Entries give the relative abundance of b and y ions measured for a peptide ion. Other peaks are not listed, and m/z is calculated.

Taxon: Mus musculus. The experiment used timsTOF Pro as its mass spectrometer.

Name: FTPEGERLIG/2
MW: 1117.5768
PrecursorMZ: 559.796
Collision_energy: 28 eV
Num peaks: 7
458.309 25 y(4)
475.219 28 b(4)
644.373 41 y(6)
773.415 30 y(7)
870.468 100 y(8)
930.468 16 b(8)
971.516 15 y(9)

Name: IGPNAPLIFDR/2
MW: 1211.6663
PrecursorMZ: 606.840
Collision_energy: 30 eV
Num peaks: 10
382.208 19 b(4)
437.214 47 y(3)
453.246 66 b(5)
550.298 67 y(4)
663.382 36 y(5)
760.435 100 y(6)
776.466 36 b(8)
831.472 28 y(7)
945.515 29 y(8)
1099.589 37 y(10)

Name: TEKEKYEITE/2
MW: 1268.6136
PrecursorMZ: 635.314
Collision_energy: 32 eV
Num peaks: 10
359.193 38 b(3)
488.235 40 b(4)
616.330 50 b(5)
654.298 21 y(5)
779.393 53 b(6)
782.393 100 y(6)
908.436 46 b(7)
911.436 66 y(7)
1021.520 49 b(8)
1039.531 54 y(8)

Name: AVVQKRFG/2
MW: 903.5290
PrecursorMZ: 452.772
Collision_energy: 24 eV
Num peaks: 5
379.209 84 y(3)
507.304 56 y(4)
635.362 100 y(5)
682.436 48 b(6)
734.431 38 y(6)

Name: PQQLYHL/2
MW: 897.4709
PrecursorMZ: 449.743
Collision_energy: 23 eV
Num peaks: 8
354.177 99 b(3)
432.224 50 y(3)
467.261 61 b(4)
545.308 98 y(4)
630.325 100 b(5)
673.367 75 y(5)
767.383 9 b(6)
801.425 70 y(6)